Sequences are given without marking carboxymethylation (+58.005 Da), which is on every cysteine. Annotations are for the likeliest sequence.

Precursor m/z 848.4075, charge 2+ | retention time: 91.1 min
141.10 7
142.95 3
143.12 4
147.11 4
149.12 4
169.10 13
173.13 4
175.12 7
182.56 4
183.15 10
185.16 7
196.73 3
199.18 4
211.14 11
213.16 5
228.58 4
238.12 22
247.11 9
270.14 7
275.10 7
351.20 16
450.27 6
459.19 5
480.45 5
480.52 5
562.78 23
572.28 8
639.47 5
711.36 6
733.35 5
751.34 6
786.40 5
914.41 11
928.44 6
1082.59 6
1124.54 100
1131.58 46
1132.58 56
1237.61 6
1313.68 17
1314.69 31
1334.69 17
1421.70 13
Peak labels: 175.12 -> y1 +R, 751.34 -> y6, 914.41 -> y7 +Y, 1124.54 -> y9 +PL, 562.78 -> y9 2+, 1237.61 -> y10 +L, 1334.69 -> y11 +P, 1421.70 -> y12 +S, 711.36 -> y12 2+, 275.10 -> b2 +IC, 459.19 -> b4 +SP, 572.28 -> b5 +L, 247.11 -> a2, 183.15 -> internal PL-CO, 211.14 -> internal PL
Best candidate: ICSPLPLYEMQTSR (confidence 99%)
Modifications: only the fixed ones; Elemental formula: C73H118N18O24S2; Theoretical neutral mass: 1694.8008 Da; Explained intensity: 44%; Bond coverage: 7 of 13; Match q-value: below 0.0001; Observed mass: 1694.800 Da; Order not fixed by the main ion series: I1-C2, P6-L7, E9-S13

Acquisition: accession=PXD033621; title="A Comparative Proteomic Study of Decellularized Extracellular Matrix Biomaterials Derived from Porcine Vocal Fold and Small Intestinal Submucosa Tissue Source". Sample origin: Sus scrofa. The sample: material: vocal fold; treatment: native (not decellularized). Digestion enzyme: trypsin. Analysis was carried out on Orbitrap Fusion.